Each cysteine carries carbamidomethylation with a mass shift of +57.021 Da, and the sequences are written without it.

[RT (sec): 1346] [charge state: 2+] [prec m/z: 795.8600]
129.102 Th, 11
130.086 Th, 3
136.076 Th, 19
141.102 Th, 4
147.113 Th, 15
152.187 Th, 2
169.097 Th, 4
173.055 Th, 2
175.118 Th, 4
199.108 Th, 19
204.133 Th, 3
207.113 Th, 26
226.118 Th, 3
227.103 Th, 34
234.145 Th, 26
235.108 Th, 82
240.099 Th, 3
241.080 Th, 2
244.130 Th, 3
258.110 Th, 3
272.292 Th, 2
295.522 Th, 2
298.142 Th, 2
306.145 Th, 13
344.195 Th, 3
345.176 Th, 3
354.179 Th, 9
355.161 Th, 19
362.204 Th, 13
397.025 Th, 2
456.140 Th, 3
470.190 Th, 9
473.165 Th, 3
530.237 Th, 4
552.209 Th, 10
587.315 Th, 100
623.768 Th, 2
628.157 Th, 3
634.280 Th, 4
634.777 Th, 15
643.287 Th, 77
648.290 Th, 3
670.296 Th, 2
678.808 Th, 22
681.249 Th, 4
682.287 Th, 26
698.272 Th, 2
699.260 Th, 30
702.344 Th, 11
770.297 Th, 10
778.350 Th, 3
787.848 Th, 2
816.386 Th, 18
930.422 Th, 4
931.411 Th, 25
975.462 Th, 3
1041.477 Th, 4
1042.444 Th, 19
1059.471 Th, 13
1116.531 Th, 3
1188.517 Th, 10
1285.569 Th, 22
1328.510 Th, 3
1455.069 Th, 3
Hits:
#1 YAAPEQN(+0.98)NDPQQSK | high, 95%
Mods: deamidation on N7
Formula: C66H99N19O27
Monoisotopic mass: 1589.6958 Da
Cleavages seen: 11 of 13
Source protein: WD repeat-containing protein 36 (WDR36, Q8NI36)
Protein positions: 745-758
Taxon: Homo sapiens
Neutral mass: 1589.705 Da
Residues the ladder does not order: Y1-A2, P10-Q11
Marked peaks: 587.315 [y5]; 235.108 [b2]; 643.287 [y11^2]; 227.103 [int PE]; 699.260 [int PEQN(+0.98)ND]; 207.113 [a2]; 234.145 [y2]; 931.411 [y8]; 1285.569 [y11]; 678.808 [y12^2]; 199.108 [int PE-28]; 136.076 [Imm-Y]; 355.161 [int PEQ]; 1042.444 [y9-17]; 816.386 [y7]; 147.113 [y1]; 634.777 [y11-17^2]; 1059.471 [y9]; 306.145 [b3]; 362.204 [y3]; 702.344 [y6]; 129.102 [y1-18]; 1188.517 [y10]; 470.190 [int PEQN(+0.98)]; 354.179 [int PQQ]; 634.280 [y11-18^2]; 530.237 [y9^2]; 169.097 [int AP]; 141.102 [int AP-28]; 130.086 [y1-17]; 258.110 [int EQ]; 344.195 [y3-18]; 226.118 [int PQ]; 345.176 [y3-17]; 240.099 [int EQ-18]; 473.165 [int QN(+0.98)ND]; 298.142 [int APE]; 670.296 [y12-17^2]

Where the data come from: Origin (species): Homo sapiens. Conditions of this sample: material: erythroid cells differentiated from umbilical cord blood; fraction: SCX fraction 1; method: label-free, Q Exactive. Enzyme used for proteolysis: trypsin. Fragmentation method: HCD.